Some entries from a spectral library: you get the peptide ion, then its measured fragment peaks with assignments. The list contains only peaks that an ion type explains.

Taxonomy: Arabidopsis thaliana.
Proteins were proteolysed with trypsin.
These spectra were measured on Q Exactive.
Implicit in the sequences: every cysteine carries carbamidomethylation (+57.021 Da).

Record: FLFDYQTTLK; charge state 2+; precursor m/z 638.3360
- 101.071 ... 36 "imm. Q"
- 120.081 ... 1000 "imm. F"
- 129.102 ... 176 "y1-H2O"
- 130.086 ... 74 "y1-NH3"
- 136.076 ... 165 "imm. Y"
- 147.113 ... 108 "y1"
- 187.144 ... 14 "int. TL-CO"
- 197.129 ... 27 "int. TL-H2O"
- 215.139 ... 25 "int. TL"
- 233.165 ... 339 "a2"
- 260.196 ... 19 "y2"
- 261.160 ... 61 "b2"
- 263.102 ... 12 "int. FD"
- 292.130 ... 36 "int. YQ"
- 361.243 ... 34 "y3"
- 407.157 ... 11 "int. DYQ"
- 462.293 ... 43 "y4"
- 753.413 ... 65 "y6"
- 868.446 ... 46 "y7"
- 1015.510 ... 93 "y8"
Estimated confidence: 99%